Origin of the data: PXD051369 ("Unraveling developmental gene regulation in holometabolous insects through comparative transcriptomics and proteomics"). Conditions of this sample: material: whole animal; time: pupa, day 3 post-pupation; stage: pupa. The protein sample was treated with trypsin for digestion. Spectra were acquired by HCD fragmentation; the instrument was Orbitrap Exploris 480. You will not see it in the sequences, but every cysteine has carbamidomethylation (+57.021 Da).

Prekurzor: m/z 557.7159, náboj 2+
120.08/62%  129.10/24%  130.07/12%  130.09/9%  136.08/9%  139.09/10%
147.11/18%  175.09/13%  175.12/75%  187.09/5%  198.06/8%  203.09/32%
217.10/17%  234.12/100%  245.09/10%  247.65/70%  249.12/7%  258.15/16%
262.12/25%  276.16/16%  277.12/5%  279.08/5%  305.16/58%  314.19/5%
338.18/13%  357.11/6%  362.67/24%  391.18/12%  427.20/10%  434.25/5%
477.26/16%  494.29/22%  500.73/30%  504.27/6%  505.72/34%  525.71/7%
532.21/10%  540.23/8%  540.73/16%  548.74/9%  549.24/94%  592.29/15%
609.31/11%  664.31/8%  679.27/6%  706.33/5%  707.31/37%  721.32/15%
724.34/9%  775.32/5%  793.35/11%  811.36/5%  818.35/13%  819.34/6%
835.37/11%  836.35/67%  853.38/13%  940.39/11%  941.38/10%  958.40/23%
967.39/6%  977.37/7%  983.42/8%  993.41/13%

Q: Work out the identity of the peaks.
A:
mz,ion
147.11,y1
276.16,y2
391.18,y3
504.27,y4
664.31,y5
721.32,y6
836.35,y7
967.39,y8
279.08,b2
129.10,y1-H2O
130.09,y1-NH3
258.15,y2-H2O
818.35,y7-H2O
525.71,precursor-CH4SO^2

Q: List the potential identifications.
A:
#1 M[Oxidation]MDGCLDEK | probable
#2 MM[Oxidation]DGCLDEK | outside chance

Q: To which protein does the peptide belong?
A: Arylphorin (100862800, G9I6Y1), residues 181 to 189; number of other genes with the same peptide: 1.

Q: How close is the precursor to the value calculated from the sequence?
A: Calculation gives m/z 557.7143, hence an error of +2.8 ppm.